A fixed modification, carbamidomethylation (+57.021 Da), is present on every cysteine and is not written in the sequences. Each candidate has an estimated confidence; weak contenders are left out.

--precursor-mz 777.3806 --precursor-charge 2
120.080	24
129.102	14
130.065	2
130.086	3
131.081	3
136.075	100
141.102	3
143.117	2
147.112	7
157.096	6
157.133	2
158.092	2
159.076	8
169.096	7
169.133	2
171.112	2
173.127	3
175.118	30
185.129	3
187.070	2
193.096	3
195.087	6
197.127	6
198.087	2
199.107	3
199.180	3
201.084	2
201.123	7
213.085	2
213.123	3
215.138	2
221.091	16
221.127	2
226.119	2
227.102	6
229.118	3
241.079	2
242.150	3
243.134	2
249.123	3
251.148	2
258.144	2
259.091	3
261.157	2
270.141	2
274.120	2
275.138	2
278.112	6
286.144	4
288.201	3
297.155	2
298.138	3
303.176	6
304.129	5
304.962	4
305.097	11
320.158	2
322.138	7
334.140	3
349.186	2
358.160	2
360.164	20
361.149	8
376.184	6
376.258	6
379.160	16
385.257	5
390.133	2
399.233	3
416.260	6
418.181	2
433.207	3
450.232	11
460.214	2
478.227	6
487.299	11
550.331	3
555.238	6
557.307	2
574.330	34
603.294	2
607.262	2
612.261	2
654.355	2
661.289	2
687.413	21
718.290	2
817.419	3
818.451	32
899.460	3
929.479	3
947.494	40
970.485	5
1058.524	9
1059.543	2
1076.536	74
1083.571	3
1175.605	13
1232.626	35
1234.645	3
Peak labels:
175.118,y1
303.176,y2
416.260,y3
487.299,y4
574.330,y5
687.413,y6
818.451,y7
947.494,y8
1076.536,y9
1175.605,y10
1232.626,y11
159.076,b2
322.138,b3
379.160,b4
478.227,b5
158.092,y1-NH3
399.233,y3-NH3
557.307,y5-NH3
929.479,y8-H2O
1058.524,y9-H2O
304.129,b3-H2O
361.149,b4-H2O
460.214,b5-H2O
131.081,a2
450.232,a5
129.102,internal GV-CO
157.096,internal GV
157.133,internal AL-CO
173.127,internal IS-CO
185.129,internal AL
193.096,internal GY-CO
201.123,internal IS
221.091,internal GY
229.118,internal VE
241.079,internal EE-H2O
242.150,internal LQ
259.091,internal EE
278.112,internal GYG
320.158,internal YGV
358.160,internal VEE
390.133,internal EEM
136.075,imm(Y)
What it could be:
- TGYGVEEMISALQR - 0.99
PTMs: none
Elemental formula: C66H108N18O23S
Share of listed intensity explained: 72%
Bond coverage: 12 of 13
Precursor neutral mass: 1552.747 Da
Order taken from the database: T1-G2

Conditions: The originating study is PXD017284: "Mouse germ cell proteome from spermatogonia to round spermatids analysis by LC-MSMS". Source organism: Mus musculus. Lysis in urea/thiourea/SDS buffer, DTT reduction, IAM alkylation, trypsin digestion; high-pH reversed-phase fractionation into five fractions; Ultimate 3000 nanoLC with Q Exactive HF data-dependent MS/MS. The peptides come from proteins digested with trypsin. Mass spectrometer: Q Exactive HF. Fragmentation method: HCD.